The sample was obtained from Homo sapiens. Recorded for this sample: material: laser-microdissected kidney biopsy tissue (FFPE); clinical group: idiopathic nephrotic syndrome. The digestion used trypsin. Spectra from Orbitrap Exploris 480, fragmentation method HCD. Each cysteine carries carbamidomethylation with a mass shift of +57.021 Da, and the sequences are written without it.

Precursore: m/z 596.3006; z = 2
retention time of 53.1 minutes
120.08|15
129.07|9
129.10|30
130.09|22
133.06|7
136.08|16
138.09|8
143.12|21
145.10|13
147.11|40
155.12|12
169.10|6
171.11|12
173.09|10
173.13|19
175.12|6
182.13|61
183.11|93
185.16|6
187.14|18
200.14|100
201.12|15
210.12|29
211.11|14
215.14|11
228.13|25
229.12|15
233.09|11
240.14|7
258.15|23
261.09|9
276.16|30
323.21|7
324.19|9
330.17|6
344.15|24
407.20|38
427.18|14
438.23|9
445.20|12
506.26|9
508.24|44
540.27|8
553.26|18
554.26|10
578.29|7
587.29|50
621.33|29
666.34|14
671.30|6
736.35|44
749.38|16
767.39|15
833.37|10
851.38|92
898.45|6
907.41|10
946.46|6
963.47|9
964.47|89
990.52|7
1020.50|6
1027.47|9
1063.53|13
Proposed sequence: QVLDN[Deamidated]LTMEK
Estimated confidence: 99%
Other contenders: none
PTMs: deamidation on N5
Error: +1.1 ppm
Intensity explained: 68%
Bond coverage: 9 of 9
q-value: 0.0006
From protein: Keratin, type I cytoskeletal 9 (KRT9, P35527)
Protein's organism: Homo sapiens
Neutral mass: 1190.587 Da
Peak assignments:
120.08|15 = ?
129.07|9 = ?
129.10|30 = y1-18
130.09|22 = y1-17
133.06|7 = ?
136.08|16 = ?
138.09|8 = ?
143.12|21 = ?
145.10|13 = ?
147.11|40 = y1
155.12|12 = ?
169.10|6 = ?
171.11|12 = ?
173.09|10 = ?
173.13|19 = ?
175.12|6 = ?
182.13|61 = ?
183.11|93 = ?
185.16|6 = ?
187.14|18 = LT-28 internal
200.14|100 = a2
201.12|15 = LD-28 internal
210.12|29 = b2-18
211.11|14 = b2-17
215.14|11 = LT internal
228.13|25 = b2
229.12|15 = LD internal
233.09|11 = TM internal
240.14|7 = ?
258.15|23 = y2-18
261.09|9 = ME internal
276.16|30 = y2
323.21|7 = b3-18
324.19|9 = b3-17
330.17|6 = N[Deamidated]LT internal
344.15|24 = LDN[Deamidated] internal
407.20|38 = y3
427.18|14 = ?
438.23|9 = b4-18
445.20|12 = DN[Deamidated]LT internal
506.26|9 = ?
508.24|44 = y4
540.27|8 = ?
553.26|18 = b5-18
554.26|10 = ?
578.29|7 = ?
587.29|50 = precursor-18(2+)
621.33|29 = y5
666.34|14 = b6-18
671.30|6 = ?
736.35|44 = y6
749.38|16 = ?
767.39|15 = b7-18
833.37|10 = y7-18
851.38|92 = y7
898.45|6 = ?
907.41|10 = ?
946.46|6 = y8-18
963.47|9 = ?
964.47|89 = y8
990.52|7 = ?
1020.50|6 = ?
1027.47|9 = b9-18
1063.53|13 = y9